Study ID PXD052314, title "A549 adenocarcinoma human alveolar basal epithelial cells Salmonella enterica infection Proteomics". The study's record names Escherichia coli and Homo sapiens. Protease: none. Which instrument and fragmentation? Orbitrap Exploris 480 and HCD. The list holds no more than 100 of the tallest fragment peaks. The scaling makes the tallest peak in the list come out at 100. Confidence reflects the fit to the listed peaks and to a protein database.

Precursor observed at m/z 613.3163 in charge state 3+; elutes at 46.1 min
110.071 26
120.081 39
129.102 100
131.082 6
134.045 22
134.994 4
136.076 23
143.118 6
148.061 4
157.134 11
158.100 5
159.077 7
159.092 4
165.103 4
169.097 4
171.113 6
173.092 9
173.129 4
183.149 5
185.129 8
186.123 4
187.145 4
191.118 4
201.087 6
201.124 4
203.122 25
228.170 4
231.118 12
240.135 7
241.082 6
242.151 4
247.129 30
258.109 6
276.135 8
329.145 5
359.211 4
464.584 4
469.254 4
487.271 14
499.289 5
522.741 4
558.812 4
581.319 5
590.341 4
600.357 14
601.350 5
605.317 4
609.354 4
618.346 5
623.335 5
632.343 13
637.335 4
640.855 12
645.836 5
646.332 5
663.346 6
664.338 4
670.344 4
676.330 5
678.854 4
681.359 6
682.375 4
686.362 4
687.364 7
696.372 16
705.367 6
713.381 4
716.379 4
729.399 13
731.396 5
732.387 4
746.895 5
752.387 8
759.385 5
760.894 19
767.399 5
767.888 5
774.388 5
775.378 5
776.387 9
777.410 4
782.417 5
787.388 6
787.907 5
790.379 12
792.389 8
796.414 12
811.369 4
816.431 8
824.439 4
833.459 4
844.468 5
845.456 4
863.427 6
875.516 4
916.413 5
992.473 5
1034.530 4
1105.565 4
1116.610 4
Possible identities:
1. MVKQIESKTAFQEALD - 99%
Modifications: none
Chemical formula: C80H132N20O27S
Theoretical neutral mass: 1836.9292 Da
Mass error: -1.1 ppm
Cleavages seen: 12 of 15
Source protein: Thioredoxin (TXN, P10599)
Location: 1-16
Protein's organism: Homo sapiens
Order taken from the database: M1-V2, K8-A10
Assigned peaks: 134.045 = y1, 247.129 = y2, 231.118 = b2, 359.211 = b3, 487.271 = b4, 600.357 = b5, 729.399 = b6, 816.431 = b7, 1116.610 = b10, 558.812 = b10²⁺, 632.343 = b11²⁺, 696.372 = b12²⁺, 760.894 = b13²⁺, 796.414 = b14²⁺, 623.335 = b11-H2O²⁺, 687.364 = b12-H2O²⁺, 752.387 = b13-NH3²⁺, 203.122 = a2, 329.145 = int(QEA), 499.289 = int(KQIE), 120.081 = Imm-F